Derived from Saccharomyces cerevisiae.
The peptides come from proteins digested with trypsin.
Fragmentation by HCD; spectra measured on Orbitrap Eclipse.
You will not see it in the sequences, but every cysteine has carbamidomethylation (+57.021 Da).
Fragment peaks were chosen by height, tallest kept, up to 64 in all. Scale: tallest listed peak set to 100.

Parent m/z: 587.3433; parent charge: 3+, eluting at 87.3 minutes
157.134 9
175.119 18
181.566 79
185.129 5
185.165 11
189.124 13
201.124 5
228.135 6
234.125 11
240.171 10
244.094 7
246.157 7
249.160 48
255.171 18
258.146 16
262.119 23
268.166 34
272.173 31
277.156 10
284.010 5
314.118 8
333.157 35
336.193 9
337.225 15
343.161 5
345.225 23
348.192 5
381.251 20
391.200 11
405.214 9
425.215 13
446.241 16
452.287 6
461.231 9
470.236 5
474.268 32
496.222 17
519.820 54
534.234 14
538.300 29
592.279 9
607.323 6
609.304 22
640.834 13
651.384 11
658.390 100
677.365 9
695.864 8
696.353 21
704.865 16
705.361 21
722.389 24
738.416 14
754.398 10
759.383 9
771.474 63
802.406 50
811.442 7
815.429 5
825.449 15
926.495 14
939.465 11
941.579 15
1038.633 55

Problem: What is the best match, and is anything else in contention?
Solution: YINFALPK(ac)LAIEK(ac)R
Probability correct: 90%

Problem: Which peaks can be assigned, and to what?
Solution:
157.134: int. AL-CO
175.119: y1
185.129: int. AL
228.135: int. IN
234.125: int. NF-CO
240.171: int. PK(ac)-CO
249.160: a2
262.119: int. NF
268.166: int. PK(ac)
277.156: b2
333.157: int. NFA
345.225: y2
381.251: int. LPK(ac)
391.200: b3
446.241: int. INFA
452.287: int. ALPK(ac)
474.268: y3
519.820: y8²⁺
592.279: b5-NH3
609.304: b5
658.390: y5
705.361: b6-NH3
722.389: b6
771.474: y6
941.579: y7
1038.633: y8

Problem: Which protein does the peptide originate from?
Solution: Nucleolar pre-ribosomal-associated protein 1 (URB1, P34241), residues 845 to 858.

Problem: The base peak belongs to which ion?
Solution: Peak at m/z 658.390, assigned y5: the last 5 residues (AIEKR), charge 1+.

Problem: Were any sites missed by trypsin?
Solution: None were missed.